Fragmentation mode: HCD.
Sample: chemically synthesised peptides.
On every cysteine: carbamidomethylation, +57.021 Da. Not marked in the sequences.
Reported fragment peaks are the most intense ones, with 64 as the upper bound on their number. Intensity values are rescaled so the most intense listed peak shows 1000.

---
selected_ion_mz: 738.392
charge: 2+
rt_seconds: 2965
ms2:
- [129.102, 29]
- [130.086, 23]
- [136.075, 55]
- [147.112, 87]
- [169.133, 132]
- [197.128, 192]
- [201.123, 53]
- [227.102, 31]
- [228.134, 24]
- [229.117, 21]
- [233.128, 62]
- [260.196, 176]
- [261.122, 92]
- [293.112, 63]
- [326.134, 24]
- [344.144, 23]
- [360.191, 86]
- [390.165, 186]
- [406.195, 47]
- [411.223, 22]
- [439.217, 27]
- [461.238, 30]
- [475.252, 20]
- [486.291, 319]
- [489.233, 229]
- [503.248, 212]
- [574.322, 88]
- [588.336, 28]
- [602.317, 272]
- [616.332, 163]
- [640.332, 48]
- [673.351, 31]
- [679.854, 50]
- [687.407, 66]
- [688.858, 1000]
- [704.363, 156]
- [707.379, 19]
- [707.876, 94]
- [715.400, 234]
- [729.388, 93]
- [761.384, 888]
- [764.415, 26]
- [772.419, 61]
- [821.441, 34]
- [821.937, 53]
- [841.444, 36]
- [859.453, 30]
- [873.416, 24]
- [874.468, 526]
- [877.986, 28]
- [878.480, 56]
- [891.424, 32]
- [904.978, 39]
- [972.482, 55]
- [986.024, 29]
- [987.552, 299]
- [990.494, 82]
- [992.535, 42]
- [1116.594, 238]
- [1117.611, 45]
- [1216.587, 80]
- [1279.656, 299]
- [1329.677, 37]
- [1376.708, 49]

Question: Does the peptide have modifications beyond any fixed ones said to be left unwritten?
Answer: None.

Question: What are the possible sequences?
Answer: VPYELIGSMPELK
Probability: 99%
Other contenders: -

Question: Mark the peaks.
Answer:
  147.112 y1
  260.196 y2
  486.291 y4
  704.363 y6
  761.384 y7
  874.468 y8
  987.552 y9
  1116.594 y10
  1279.656 y11
  640.332 y11²⁺
  1376.708 y12
  688.858 y12²⁺
  197.128 b2
  360.191 b3
  489.233 b4
  602.317 b5
  715.400 b6
  772.419 b7
  859.453 b8
  990.494 b9
  1216.587 b11
  1329.677 b12
  129.102 y1-H2O
  130.086 y1-NH3
  679.854 y12-H2O²⁺
  841.444 b8-H2O
  972.482 b9-H2O
  169.133 a2
  461.238 a4
  574.322 a5
  687.407 a6
  729.388 parent-H2O²⁺
  227.102 int. PE
  233.128 int. PY-CO
  261.122 int. PY
  293.112 int. YE
  390.165 int. PYE
  406.195 int. YEL
  503.248 int. PYEL
  616.332 int. PYELI
  673.351 int. PYELIG
  136.075 imm. Y

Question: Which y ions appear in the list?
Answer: y1, y2, y4, y6, y7, y8, y9, y10, y11 and y12.

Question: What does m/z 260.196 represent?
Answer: m/z 260.196 is assigned as y2, that is, the last 2 residues (LK), charge 1+.

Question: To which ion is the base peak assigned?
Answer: m/z 688.858: y12²⁺, the last 12 residues (PYELIGSMPELK), charge 2+.

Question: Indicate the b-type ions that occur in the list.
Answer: b2, b3, b4, b5, b6, b7, b8, b9, b11 and b12.